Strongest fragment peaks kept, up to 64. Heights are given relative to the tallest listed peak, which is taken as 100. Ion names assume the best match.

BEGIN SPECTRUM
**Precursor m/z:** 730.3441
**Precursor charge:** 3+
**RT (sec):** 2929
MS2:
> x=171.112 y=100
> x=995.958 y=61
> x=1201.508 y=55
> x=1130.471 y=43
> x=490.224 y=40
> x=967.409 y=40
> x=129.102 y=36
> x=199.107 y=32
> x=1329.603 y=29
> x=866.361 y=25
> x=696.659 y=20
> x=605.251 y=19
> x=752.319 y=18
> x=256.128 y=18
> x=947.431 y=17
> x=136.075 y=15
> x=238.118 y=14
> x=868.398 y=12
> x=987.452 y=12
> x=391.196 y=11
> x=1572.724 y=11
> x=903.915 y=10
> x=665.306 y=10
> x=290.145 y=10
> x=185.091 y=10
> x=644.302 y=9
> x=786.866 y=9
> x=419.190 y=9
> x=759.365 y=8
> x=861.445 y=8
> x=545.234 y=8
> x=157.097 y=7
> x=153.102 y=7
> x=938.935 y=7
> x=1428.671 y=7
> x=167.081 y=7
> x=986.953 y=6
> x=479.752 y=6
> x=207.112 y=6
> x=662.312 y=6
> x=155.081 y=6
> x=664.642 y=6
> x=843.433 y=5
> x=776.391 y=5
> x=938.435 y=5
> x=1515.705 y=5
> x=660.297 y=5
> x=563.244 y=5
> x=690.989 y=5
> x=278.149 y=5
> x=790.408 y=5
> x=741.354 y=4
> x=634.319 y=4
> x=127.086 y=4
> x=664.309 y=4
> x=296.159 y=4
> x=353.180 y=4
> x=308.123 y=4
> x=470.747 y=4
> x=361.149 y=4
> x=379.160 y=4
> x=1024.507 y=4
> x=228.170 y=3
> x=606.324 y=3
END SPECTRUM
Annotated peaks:
y2 +RD: 290.145
y3 +E: 419.190
y4 +A: 490.224
y5 +D: 605.251
y6 +F: 752.319
y7 +N: 866.361
y8 +T: 967.409
y9 +Y: 1130.471
y10 +A: 1201.508
y11 +K: 1329.603
y11^2: 665.306
y12 +V: 1428.671
y13 +S: 1515.705
y14 +G: 1572.724
y14^2: 786.866
y15^2 +Y: 868.398
y16^2 +A: 903.915
y17^2 +S: 947.431
y18^2 +P: 995.958
y18^3: 664.309
y19^3 +P: 696.659
b2 +TP: 199.107
b3 +P: 296.159
y17-H2O^2: 938.435
y18-H2O^2: 986.953
y18-NH3^2: 987.452
b3-H2O: 278.149
a2: 171.112
internal PS-CO: 157.097
internal PS-H2O: 167.081
internal PS: 185.091
internal VK: 228.170
internal PSA-H2O: 238.118
internal PSA: 256.128
internal YGS: 308.123
internal PPSA: 353.180
internal YTN-H2O: 361.149
internal YTN: 379.160
internal PSAYGS: 563.244
Imm-Y: 136.075
y18^3 iso1: 664.642
y17-H2O^2 iso1: 938.935
Likeliest peptide: TPPSAYGSVKAYTNFDAERD
Conf.: very high
Lower-ranked matches: nothing close
Chemical formula: C96H141N25O34
Precursor error: +1.5 ppm
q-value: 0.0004
Measured neutral mass: 2188.010 Da

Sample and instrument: Sample organism: Homo sapiens. Conditions of this sample: material: tumor tissue; clinical group: clear cell renal cell carcinoma; extract: HLA class II peptides (Tü39 and L243 immunoprecipitation). No protease step here; the peptides were measured undigested. Acquired on LTQ Orbitrap with HCD.